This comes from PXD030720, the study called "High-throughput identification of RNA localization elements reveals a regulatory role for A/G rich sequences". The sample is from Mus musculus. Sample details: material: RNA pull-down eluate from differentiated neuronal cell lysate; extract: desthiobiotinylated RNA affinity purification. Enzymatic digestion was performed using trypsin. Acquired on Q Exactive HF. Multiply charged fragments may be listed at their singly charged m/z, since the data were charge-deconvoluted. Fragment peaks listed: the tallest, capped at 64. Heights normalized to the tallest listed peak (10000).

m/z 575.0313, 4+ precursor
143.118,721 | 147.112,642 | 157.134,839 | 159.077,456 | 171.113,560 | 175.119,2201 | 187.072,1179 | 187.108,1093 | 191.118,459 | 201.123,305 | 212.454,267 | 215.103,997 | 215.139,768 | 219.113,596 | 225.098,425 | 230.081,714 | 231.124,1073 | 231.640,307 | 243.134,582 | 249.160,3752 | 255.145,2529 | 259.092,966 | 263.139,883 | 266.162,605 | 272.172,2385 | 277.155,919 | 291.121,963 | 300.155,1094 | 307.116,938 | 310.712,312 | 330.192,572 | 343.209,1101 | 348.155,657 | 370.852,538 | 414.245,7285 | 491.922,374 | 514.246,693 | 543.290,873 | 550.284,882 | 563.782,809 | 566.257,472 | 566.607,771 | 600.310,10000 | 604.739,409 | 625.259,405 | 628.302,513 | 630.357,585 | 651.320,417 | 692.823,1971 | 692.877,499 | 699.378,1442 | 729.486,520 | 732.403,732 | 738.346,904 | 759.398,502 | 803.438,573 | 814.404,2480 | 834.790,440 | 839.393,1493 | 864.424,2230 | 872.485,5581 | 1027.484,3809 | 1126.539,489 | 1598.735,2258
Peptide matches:
#1 KHPDADSLYVEEVDVGEAAPR (0.99)
Molecular formula: C99H153N27O36 | Monoisotopic mass: 2296.0972 Da | Precursor mass error: -0.5 ppm | Share of listed intensity explained: 66% | Bond coverage: 14 of 20 | Species: Mus musculus | Measured neutral mass: 2296.096 Da
Explained peaks: {"600.310": "y6+", "414.245": "y4+", "1027.484": "b9+", "249.160": "internal LY-CO", "255.145": "y2-NH3+", "814.404": "y8+", "272.172": "y2+", "1598.735": "b14+", "864.424": "b8+", "175.119": "y1+", "692.823": "b12++", "699.378": "y7+", "187.072": "internal DA", "343.209": "y3+", "187.108": "internal VD-CO", "215.103": "internal VD", "259.092": "internal EE", "277.155": "internal LY", "263.139": "internal YV", "543.290": "y5+", "563.782": "b10++", "566.607": "b15+++", "514.246": "b9++", "266.162": "b2+", "628.302": "b11++", "159.077": "internal DA-CO", "201.123": "internal SL"}